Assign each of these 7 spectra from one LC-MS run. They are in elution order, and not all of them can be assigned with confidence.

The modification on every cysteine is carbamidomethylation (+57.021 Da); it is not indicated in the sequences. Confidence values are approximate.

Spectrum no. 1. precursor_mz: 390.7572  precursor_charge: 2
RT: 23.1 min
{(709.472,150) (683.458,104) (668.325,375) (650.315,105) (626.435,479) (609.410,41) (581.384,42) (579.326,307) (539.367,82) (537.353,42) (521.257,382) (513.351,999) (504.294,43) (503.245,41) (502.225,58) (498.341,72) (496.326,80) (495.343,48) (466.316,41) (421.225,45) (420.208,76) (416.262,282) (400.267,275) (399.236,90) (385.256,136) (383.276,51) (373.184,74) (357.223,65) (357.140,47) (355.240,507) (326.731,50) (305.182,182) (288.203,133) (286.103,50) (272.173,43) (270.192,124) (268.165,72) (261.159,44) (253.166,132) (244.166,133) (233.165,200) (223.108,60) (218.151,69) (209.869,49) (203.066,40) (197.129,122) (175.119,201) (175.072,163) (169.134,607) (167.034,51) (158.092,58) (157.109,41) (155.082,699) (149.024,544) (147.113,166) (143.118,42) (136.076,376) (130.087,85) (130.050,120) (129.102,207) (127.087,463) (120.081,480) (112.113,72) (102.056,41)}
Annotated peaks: none
Best candidate: none found

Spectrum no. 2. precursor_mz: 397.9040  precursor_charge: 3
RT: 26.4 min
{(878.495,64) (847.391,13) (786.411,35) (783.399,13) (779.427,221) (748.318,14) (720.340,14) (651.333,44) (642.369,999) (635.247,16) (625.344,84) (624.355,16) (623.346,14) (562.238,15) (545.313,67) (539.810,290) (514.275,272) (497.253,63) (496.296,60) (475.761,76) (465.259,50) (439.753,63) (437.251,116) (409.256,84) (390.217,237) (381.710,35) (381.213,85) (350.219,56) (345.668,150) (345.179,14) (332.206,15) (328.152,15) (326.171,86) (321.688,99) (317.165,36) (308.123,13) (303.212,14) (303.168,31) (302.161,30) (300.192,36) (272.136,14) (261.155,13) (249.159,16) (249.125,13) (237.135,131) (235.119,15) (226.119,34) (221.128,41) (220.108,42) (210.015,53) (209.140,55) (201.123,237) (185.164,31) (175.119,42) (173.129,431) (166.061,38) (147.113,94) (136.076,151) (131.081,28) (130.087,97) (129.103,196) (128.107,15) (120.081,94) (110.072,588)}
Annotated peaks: 642.37 (y5) | 110.07 (H immonium) | 173.13 (a2) | 539.81 (y9 2+) | 201.12 (b2) | 390.22 (y6 2+) | 779.43 (y6) | 129.10 (y1-H2O) | 237.14 (int VH) | 437.25 (int SLVH) | 321.69 (y5 2+) | 130.09 (y1-NH3) | 147.11 (y1) | 625.34 (y5-NH3) | 545.31 (y4) | 878.50 (y7) | 439.75 (y7 2+) | 496.30 (y8 2+) | 350.22 (int LVH) | 209.14 (int VH-CO) | 300.19 (int SLV) | 226.12 (int PQ) | 235.12 (int HP) | 303.21 (y2)
Best candidate: ISLVHPQNRK
How sure: 0.99
Could also be: none

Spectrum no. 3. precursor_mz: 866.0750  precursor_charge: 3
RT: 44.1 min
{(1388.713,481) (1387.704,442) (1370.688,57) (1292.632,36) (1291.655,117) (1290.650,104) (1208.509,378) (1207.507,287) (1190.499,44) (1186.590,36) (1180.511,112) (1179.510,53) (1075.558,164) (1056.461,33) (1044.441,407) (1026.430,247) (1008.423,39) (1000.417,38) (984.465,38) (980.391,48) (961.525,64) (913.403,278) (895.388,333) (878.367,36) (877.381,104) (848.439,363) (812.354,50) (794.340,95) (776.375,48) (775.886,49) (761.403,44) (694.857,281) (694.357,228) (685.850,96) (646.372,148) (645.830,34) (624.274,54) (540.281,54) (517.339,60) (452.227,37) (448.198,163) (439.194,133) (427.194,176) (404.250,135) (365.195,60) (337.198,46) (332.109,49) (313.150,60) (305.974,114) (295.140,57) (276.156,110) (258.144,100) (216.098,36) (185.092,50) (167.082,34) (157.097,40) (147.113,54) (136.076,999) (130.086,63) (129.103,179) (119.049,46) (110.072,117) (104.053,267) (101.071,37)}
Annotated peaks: 136.08 (Y immonium) | 1388.71 (y12 M+1) | 1387.70 (y12) | 1044.44 (b11) | 1208.51 (b12 M+1) | 848.44 (y7) | 895.39 (b10-H2O) | 1207.51 (b12) | 694.86 (y12 2+ M+1) | 913.40 (b10) | 104.05 (M immonium) | 1026.43 (b11-H2O) | 694.36 (y12 2+) | 129.10 (y1-H2O) | 427.19 (int PSQN) | 1075.56 (y9) | 448.20 (b10-H2O 2+) | 646.37 (y5) | 404.25 (y3) | 1291.66 (y11 M+1) | 110.07 (H immonium) | 1180.51 (a12 M+1) | 276.16 (y2) | 1290.65 (y11) | 258.14 (y2-H2O) | 685.85 (y12-NH3 2+) | 794.34 (b9-H2O) | 961.53 (y8) | 130.09 (y1-NH3) | 313.15 (int PSQ) | 517.34 (y4) | 365.20 (b4) | 295.14 (int PSQ-H2O) | 1370.69 (y12-NH3) | 540.28 (int PSQNI) | 624.27 (b7) | 147.11 (y1) | 1179.51 (a12) | 185.09 (int PS) | 812.35 (b9) | 775.89 (y13 2+) | 332.11 (int SDE) | 337.20 (a4) | 761.40 (y6) | 157.10 (int GV) | 101.07 (a2) | 452.23 (b5) | 1186.59 (y10-NH3) | 216.10 (int SQ) | 645.83 (y11 2+) | 167.08 (int PS-H2O)
Best candidate: AGVHSGDSTTMYPSQNISDEIKEK via the M+2 peak
How sure: 0.99
Could also be: none

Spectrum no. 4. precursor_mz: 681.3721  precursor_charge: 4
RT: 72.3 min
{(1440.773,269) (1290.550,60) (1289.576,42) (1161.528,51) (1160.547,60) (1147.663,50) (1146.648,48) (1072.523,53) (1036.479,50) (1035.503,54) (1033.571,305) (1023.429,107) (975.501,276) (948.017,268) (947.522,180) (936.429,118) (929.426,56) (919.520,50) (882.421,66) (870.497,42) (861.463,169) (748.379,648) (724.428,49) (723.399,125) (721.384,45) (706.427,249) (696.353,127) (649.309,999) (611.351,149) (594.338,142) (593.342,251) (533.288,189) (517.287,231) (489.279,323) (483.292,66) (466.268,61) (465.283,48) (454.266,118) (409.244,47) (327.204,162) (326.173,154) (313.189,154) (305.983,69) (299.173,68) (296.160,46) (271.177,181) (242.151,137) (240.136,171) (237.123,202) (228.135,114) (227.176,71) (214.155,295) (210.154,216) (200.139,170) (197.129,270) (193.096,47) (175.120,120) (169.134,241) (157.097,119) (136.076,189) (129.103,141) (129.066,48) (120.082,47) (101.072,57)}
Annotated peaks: none
Best candidate: no confident match

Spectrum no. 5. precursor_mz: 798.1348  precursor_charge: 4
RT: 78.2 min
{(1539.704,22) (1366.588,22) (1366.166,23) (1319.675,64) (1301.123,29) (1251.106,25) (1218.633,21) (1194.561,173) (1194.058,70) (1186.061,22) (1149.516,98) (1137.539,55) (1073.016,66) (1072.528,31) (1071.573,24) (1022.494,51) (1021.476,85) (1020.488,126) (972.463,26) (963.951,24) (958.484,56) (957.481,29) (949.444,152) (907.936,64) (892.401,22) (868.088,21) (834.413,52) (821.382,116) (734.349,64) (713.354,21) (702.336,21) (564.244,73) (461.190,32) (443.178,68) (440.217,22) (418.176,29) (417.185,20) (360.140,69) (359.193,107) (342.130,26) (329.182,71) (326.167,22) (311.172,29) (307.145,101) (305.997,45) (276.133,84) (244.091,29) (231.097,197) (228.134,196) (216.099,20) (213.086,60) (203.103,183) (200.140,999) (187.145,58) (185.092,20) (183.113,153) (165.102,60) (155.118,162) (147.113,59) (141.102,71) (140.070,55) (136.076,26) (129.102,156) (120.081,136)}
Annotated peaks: 200.14 (a2) | 231.10 (int TE) | 228.13 (b2) | 203.10 (int TE-CO) | 1194.56 (y21 2+ M+1) | 129.10 (y1-H2O) | 949.44 (y9) | 120.08 (F immonium) | 1020.49 (y10) | 821.38 (y7) | 307.15 (y2) | 1149.52 (y11) | 564.24 (y4) | 329.18 (b3) | 1194.06 (y21 2+) | 360.14 (int TEE) | 907.94 (y16 2+) | 734.35 (y6) | 213.09 (int TE-H2O) | 147.11 (y1) | 834.41 (y15 2+) | 461.19 (int TEET) | 1072.53 (y19 2+) | 418.18 (y3-NH3) | 1301.12 (y23 2+) | 311.17 (b3-H2O) | 244.09 (int NE) | 972.46 (y17 2+) | 342.13 (int TEE-H2O) | 963.95 (y17-NH3 2+) | 440.22 (b4-H2O) | 1539.70 (y14) | 216.10 (int GAS)
Best candidate: NITEETLNETVEFKDFKEAGASGIEQCK via the M+2 peak
How sure: 0.98
Could also be: none

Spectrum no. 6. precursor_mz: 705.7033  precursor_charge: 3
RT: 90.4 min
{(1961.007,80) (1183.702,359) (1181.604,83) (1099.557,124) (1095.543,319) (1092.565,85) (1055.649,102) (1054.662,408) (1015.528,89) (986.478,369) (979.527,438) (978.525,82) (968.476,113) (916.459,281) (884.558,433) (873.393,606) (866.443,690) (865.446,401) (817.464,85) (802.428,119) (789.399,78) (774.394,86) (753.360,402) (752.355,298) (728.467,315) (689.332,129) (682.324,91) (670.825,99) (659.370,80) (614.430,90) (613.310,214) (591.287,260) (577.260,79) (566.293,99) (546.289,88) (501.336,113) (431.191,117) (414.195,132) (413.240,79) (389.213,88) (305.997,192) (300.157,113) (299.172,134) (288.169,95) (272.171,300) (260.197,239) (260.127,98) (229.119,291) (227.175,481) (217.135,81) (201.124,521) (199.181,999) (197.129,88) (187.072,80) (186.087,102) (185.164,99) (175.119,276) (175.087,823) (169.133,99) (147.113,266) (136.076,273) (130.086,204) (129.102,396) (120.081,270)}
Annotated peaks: 873.39 (b8) | 129.10 (y1-H2O) | 986.48 (b9) | 916.46 (y7) | 147.11 (y1) | 130.09 (y1-NH3) | 689.33 (y5) | 1099.56 (b10) | 802.43 (y6) | 968.48 (b9-H2O) | 1015.53 (y8) | 389.21 (y3) | 1181.60 (b11-NH3)
Best candidate: KENSDLGEILVNLNWNQK via the M+1 peak
How sure: 0.90
Could also be: none

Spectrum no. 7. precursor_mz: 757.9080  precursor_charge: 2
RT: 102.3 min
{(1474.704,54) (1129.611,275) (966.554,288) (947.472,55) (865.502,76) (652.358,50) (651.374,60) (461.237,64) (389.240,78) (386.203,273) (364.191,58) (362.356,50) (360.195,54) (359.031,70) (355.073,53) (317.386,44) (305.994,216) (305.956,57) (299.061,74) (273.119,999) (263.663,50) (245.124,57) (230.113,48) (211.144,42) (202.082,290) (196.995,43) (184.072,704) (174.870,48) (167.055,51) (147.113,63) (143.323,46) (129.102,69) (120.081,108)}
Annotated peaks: 273.12 (b3) | 184.07 (b2-H2O) | 202.08 (b2) | 966.55 (y8) | 1129.61 (y9) | 386.20 (b4) | 389.24 (y3) | 865.50 (y7) | 129.10 (y1-H2O) | 147.11 (y1) | 651.37 (y5) | 245.12 (a3)
Best candidate: [Carbamyl]-SAALYTLTYVLEK
How sure: 0.90
Could also be: none

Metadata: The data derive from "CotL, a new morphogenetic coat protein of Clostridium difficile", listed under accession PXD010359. The sample under study is from Clostridioides difficile 630. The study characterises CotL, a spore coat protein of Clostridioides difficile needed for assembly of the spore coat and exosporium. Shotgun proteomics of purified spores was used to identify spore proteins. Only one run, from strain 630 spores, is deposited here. Sample details: strain: 630; material: spores; extract: total spore proteins, urea 8 M. Proteins were digested with trypsin. Instrument and fragmentation method: Q Exactive HF, HCD.